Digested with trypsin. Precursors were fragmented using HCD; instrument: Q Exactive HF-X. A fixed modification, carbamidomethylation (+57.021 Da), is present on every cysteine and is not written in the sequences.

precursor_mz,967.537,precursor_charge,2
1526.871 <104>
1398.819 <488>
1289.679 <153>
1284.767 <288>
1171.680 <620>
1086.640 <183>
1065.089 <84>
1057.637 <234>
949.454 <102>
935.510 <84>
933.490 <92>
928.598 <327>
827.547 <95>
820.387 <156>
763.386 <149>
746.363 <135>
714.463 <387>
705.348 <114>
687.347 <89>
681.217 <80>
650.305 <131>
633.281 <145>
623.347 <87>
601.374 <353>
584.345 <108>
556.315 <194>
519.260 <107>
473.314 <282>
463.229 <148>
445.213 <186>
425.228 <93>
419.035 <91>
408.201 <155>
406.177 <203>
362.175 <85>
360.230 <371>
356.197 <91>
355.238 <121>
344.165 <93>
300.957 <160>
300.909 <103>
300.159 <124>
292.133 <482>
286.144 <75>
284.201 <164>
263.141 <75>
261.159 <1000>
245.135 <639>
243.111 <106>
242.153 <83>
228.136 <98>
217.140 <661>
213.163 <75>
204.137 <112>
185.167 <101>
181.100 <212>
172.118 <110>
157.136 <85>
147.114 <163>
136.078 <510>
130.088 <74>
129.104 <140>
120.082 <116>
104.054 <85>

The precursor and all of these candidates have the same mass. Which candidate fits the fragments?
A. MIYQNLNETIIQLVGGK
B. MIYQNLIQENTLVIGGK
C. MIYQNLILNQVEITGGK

A, that is, MIYQNLNETIIQLVGGK.

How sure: 99%
Explained peaks: [(261.16, "y3"), (217.14, "a2"), (245.14, "b2"), (1171.68, "y11"), (136.08, "imm(Y)"), (1398.82, "y13"), (292.13, "internal YQ"), (714.46, "y7"), (360.23, "y4"), (601.37, "y6"), (928.60, "y9"), (1284.77, "y12"), (473.31, "y5"), (1057.64, "y10"), (406.18, "internal YQN"), (147.11, "y1"), (408.20, "b3"), (763.39, "b6"), (633.28, "b5-NH3"), (129.10, "y1-H2O"), (746.36, "b6-NH3"), (650.31, "b5"), (355.24, "internal IIQ"), (204.14, "y2"), (584.35, "y6-NH3"), (519.26, "internal IYQN"), (243.11, "internal QN"), (1526.87, "y14"), (185.17, "internal LV-CO"), (228.14, "internal NL"), (827.55, "y8"), (356.20, "internal QNL"), (104.05, "imm(M)"), (242.15, "internal IQ"), (213.16, "internal LV"), (130.09, "y1-NH3")]